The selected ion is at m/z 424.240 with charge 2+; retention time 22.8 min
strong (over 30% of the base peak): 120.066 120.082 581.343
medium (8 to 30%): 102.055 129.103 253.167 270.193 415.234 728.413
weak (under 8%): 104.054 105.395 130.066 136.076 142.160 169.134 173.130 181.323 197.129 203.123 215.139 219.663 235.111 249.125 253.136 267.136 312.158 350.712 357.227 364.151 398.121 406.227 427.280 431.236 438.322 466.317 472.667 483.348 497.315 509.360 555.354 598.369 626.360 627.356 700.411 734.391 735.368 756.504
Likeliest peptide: LRPVDFT (prob. 98%)
Calculated mass: 846.4600 Da; Share of listed intensity explained: 75%; Bonds covered: 5 of 6; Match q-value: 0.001; Source protein: Heterodisulfide reductase subunit A (SAMN02745219_00967, A0A1M6DM15); Protein positions: 867-873; Observed mass: 846.465 Da; Cleavage: one end was not made by the enzyme
Annotated peaks: 102.055 = y1-H2O, 120.066 = y1, 120.082 = imm(F), 169.134 = internal PV-CO, 197.129 = internal PV, 249.125 = y2-H2O, 253.167 = b2-NH3, 267.136 = y2, 270.193 = b2, 312.158 = internal PVD, 364.151 = y3-H2O, 415.234 = precursor-H2O^2, 438.322 = a4, 466.317 = b4, 581.343 = b5, 728.413 = b6, 734.391 = y6

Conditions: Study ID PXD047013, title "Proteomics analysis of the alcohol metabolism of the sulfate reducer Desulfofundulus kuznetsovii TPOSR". Taxon: Desulfofundulus sp. TPOSR. Recorded for this sample: strain: TPOSR (DSM 110707); genome: GCF_011393055.1; material: cells; treatment: methanol (20 mM) as electron donor; time: mid-exponential phase. Cleavage enzyme: trypsin. The fragmentation method was HCD, and the measurements were made on Orbitrap Exploris 480.